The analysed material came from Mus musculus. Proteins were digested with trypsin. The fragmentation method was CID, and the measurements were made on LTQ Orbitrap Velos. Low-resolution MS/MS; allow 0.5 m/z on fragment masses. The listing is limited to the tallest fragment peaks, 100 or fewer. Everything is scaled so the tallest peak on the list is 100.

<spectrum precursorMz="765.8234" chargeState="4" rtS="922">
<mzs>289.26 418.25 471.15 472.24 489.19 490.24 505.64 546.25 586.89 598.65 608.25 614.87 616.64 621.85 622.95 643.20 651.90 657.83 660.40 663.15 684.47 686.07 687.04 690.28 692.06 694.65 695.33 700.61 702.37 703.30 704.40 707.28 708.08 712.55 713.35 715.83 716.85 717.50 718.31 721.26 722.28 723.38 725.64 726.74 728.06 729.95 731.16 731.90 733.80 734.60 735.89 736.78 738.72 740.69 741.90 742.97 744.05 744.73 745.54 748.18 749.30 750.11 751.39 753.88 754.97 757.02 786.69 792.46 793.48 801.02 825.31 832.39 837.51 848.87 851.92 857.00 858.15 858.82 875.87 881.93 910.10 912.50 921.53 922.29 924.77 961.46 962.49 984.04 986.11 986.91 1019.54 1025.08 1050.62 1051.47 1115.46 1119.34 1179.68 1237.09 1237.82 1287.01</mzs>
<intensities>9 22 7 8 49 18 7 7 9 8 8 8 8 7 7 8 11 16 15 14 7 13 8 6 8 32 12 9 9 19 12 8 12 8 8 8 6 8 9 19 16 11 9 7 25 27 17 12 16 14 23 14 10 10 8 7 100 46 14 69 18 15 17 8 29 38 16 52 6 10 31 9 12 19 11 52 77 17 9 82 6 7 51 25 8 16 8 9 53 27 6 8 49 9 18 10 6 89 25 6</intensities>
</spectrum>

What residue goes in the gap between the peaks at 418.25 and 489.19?
A gap of 70.94 fits alanine (A), residue mass 71.04.

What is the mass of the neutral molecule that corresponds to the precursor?
Neutral mass = 4 × (m/z − 1.00728) = 3059.264 Da.

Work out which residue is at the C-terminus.
That is arginine (R).

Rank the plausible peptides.
[TMT6plex]-EEAHGEQGEEEEEEEEEEDVAENR
Posterior probability: 0.99
Competing matches: -

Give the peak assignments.
289.26 = y(2), 418.25 = y(3), 489.19 = y(4), 490.24 = y(4) 13C, 505.64 = b(7)²⁺, 598.65 = b(9)²⁺, 703.30 = y(6), 728.06 = b(11)²⁺, 792.46 = b(12)²⁺, 832.39 = y(7), 857.00 = b(13)²⁺, 912.50 = b(14)-H2O²⁺, 921.53 = b(14)²⁺, 961.46 = y(8), 962.49 = y(8) 13C, 986.11 = b(15)²⁺, 1050.62 = b(16)²⁺, 1237.09 = b(19)²⁺

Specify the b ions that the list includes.
b7, b9, b11, b12, b13, b14, b15, b16 and b19.

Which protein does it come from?
Nischarin (Nisch, Q80TM9), residues 631 to 654.